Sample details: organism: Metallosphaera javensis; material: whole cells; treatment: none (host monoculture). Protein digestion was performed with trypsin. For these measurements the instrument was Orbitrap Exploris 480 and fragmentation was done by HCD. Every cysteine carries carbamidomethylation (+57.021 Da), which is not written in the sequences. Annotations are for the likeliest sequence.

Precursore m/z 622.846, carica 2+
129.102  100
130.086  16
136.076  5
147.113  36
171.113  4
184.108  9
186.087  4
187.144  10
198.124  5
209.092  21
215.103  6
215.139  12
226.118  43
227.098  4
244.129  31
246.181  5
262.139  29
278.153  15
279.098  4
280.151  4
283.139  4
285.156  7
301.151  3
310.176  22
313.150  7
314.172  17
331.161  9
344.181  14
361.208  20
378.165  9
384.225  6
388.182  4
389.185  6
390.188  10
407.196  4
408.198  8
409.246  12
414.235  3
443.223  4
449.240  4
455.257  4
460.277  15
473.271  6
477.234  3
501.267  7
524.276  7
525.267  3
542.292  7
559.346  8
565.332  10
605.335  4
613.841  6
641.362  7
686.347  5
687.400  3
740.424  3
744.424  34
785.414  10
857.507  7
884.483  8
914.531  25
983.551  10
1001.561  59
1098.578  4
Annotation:
| m/z | ion |
|---|---|
| 147.113 | y1 +K |
| 262.139 | y2 +D |
| 361.208 | y3 +V |
| 460.277 | y4 +V |
| 559.346 | y5 +V |
| 687.400 | y6 +Q |
| 744.424 | y7 +G |
| 857.507 | y8 +I |
| 914.531 | y9 +G |
| 1001.561 | y10 +S |
| 565.332 | y11^2 +K |
| 244.129 | b2 +DK |
| 331.161 | b3 +S |
| 388.182 | b4 +G |
| 501.267 | b5 +I |
| 686.347 | b7 +GQ |
| 785.414 | b8 +V |
| 884.483 | b9 +V |
| 983.551 | b10 +V |
| 1098.578 | b11 +D |
| 129.102 | y1-18 |
| 130.086 | y1-17 |
| 344.181 | y3-17 |
| 226.118 | b2-18 |
| 313.150 | b3-18 |
| 473.271 | a5 |
| 613.841 | prec-18^2 |
| 171.113 | int GI |
| 186.087 | int GQ |
| 215.103 | int VD |
| 285.156 | int GQV |
| 314.172 | int VVD |
| 384.225 | int GQVV |
Shortlist:
1. DKSGIGQVVVDK: firm
Modified residues: none
Bonds covered: 11 of 11
Observed mass: 1243.677 Da
Order not fixed by the main ion series: none